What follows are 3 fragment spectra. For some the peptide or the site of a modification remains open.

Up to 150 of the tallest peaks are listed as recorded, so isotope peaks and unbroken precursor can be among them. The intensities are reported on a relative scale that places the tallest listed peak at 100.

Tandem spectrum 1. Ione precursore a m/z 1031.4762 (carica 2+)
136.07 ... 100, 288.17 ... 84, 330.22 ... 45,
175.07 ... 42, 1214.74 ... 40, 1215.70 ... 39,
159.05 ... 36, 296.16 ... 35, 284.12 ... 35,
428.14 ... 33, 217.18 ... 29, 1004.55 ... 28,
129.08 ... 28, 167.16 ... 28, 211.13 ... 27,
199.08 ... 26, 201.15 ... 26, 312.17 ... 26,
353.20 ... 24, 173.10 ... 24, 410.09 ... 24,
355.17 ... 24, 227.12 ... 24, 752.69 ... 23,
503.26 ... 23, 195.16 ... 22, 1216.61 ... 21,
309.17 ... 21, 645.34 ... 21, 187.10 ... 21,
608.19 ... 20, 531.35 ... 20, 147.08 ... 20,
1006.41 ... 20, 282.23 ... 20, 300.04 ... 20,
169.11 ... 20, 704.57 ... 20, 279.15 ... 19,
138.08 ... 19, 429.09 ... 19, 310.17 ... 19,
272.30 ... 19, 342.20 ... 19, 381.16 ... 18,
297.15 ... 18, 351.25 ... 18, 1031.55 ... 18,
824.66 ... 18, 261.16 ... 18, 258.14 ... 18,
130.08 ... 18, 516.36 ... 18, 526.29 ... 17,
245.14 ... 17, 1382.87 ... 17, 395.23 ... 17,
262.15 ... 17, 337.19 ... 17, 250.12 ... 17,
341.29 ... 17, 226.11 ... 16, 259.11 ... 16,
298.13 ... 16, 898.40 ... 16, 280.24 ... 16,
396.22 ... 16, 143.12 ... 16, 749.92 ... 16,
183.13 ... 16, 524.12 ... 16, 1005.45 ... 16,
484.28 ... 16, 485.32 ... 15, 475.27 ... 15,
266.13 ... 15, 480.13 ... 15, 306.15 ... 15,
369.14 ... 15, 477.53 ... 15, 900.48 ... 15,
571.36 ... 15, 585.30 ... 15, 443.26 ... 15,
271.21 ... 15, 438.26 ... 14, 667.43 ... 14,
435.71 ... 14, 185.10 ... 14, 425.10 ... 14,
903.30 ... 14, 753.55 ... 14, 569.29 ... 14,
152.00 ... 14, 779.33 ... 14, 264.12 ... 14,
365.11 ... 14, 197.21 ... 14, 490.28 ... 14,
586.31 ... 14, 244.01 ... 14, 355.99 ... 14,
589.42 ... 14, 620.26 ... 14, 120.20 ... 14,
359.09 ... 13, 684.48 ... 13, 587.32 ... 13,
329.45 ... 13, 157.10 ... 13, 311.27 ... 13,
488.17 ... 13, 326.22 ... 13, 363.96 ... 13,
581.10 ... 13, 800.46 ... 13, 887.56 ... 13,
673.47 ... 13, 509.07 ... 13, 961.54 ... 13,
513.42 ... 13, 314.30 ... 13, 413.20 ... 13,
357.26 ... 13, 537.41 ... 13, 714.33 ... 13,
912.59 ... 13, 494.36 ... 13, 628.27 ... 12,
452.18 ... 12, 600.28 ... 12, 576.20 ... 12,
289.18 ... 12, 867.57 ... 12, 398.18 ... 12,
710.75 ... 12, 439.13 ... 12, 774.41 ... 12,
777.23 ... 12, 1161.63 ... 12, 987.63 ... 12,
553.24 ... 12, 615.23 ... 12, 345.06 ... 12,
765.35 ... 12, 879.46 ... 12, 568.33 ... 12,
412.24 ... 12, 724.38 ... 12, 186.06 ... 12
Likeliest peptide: DLS[Phospho]PEGPAPLTEEELDLR selected as M+1
Estimated probability: 0.99
Could also be: none found
Calculated monoisotopic mass: 2059.9351 Da
Protein match: GEM-interacting protein (Gmip, Q6PGG2)
Labelled peaks: {"175.07": "y1", "288.17": "y2", "516.36": "y4", "645.34": "y5", "774.41": "y6", "903.30": "y7", "1004.55": "y8", "1214.74": "y10", "1382.87": "y12", "157.10": "y1-H2O", "211.13": "b2-H2O", "395.23": "b4-H3PO4", "475.27": "b4-H2O", "524.12": "b5-H3PO4", "201.15": "a2", "1005.45": "y8 isotope"}

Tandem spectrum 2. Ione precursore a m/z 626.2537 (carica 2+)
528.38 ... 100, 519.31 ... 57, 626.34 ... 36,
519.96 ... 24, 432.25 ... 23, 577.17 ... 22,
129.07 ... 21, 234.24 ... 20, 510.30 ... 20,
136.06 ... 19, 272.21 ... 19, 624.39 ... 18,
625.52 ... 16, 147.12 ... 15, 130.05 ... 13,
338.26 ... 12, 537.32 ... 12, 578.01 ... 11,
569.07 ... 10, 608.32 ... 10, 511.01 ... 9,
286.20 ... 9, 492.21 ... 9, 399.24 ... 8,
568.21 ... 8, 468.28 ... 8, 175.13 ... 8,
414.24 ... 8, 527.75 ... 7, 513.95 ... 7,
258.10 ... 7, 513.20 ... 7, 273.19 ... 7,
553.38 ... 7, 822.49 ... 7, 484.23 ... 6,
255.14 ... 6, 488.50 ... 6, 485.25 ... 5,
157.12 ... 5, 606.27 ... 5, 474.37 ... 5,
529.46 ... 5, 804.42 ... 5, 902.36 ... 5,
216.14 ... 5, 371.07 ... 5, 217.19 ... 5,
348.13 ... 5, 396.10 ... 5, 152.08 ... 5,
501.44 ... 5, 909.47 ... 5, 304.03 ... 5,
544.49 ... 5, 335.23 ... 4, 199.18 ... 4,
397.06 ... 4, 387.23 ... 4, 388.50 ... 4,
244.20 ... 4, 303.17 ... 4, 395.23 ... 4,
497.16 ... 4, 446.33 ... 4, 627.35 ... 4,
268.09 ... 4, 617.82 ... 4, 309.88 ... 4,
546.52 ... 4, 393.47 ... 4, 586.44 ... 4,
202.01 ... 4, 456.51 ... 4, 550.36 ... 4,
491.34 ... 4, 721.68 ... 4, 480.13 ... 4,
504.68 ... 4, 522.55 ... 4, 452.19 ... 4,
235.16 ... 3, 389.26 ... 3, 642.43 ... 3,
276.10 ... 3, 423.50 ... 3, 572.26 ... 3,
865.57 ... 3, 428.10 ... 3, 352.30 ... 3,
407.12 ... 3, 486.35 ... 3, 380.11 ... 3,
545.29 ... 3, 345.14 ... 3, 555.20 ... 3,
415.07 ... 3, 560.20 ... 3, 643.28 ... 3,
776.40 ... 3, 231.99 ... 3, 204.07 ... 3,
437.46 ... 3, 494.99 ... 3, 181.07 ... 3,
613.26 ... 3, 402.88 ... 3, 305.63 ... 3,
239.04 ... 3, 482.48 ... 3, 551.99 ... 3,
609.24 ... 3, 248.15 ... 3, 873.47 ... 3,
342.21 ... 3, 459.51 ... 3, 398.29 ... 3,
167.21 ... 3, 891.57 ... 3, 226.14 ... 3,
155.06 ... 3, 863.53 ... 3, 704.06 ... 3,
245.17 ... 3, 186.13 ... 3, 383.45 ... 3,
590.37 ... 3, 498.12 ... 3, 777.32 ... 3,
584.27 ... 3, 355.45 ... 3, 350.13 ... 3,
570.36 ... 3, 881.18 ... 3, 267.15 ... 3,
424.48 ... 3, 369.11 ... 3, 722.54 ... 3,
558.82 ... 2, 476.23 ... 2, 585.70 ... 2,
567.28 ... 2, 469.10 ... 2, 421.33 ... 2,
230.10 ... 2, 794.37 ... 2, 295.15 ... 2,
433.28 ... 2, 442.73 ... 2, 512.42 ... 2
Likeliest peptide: REISS[Phospho]S[Phospho]PTSK
Estimated probability: 0.70
Could also be: REIS[Phospho]SS[Phospho]PTSK (0.15); REISS[Phospho]SPT[Phospho]SK (0.05)
Protein match: Serine/arginine repetitive matrix protein 2 (Srrm2, Q8BTI8)
Labelled peaks (best match): {"147.12": "y1", "234.24": "y2", "335.23": "y3", "432.25": "y4", "286.20": "b2", "399.24": "b3", "414.24": "y4-H2O", "468.28": "b4-H2O", "129.07": "a1 or y1-H2O", "415.07": "y4-H2O isotope", "433.28": "y4 isotope", "469.10": "b4-H2O isotope"}

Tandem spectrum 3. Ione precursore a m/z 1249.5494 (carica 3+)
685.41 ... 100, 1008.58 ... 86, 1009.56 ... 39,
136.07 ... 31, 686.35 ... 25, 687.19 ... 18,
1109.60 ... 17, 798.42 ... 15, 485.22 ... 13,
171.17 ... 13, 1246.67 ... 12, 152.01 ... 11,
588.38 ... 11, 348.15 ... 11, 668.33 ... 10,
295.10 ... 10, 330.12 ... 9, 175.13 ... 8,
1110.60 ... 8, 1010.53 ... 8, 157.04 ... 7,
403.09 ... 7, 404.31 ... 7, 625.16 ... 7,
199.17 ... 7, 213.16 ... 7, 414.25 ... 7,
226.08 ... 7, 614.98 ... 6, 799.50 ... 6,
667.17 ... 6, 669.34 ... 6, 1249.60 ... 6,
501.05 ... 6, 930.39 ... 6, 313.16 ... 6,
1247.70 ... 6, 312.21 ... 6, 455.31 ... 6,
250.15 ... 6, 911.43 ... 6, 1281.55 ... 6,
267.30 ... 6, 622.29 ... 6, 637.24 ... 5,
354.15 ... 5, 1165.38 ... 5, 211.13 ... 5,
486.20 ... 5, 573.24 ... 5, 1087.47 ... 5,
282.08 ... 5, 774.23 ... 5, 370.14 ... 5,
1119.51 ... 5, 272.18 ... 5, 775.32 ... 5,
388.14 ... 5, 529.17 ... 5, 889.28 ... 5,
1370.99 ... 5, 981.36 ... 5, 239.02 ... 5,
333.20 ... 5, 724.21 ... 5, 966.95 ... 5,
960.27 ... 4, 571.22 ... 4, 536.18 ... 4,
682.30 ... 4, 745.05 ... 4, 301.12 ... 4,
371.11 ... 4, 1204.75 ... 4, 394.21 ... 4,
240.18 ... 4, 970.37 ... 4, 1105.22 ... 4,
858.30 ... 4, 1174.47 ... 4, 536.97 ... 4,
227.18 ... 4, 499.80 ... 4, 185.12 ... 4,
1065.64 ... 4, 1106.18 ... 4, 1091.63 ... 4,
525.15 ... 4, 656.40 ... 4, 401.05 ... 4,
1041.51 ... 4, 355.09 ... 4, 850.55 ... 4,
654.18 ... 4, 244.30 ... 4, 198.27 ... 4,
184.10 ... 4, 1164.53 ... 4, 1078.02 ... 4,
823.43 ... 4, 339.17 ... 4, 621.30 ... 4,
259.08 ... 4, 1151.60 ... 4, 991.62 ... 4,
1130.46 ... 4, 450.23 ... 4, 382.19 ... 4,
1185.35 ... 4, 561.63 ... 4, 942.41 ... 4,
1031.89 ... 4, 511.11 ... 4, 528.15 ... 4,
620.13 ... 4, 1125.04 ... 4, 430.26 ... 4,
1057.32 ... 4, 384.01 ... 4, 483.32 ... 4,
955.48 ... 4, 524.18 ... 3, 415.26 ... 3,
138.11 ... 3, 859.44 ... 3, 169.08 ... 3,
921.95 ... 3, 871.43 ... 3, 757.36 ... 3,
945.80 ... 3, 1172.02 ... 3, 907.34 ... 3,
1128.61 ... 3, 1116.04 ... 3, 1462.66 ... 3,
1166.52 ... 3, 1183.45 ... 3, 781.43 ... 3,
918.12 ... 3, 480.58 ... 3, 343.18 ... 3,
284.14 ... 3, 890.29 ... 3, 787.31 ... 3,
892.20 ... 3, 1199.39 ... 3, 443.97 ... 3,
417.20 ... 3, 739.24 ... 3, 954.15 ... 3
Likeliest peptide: no reliable match

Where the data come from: The analysed material came from Mus musculus. Spectrometer: Orbitrap Fusion Lumos. Fragment masses are of low resolution, good to about 0.5 m/z.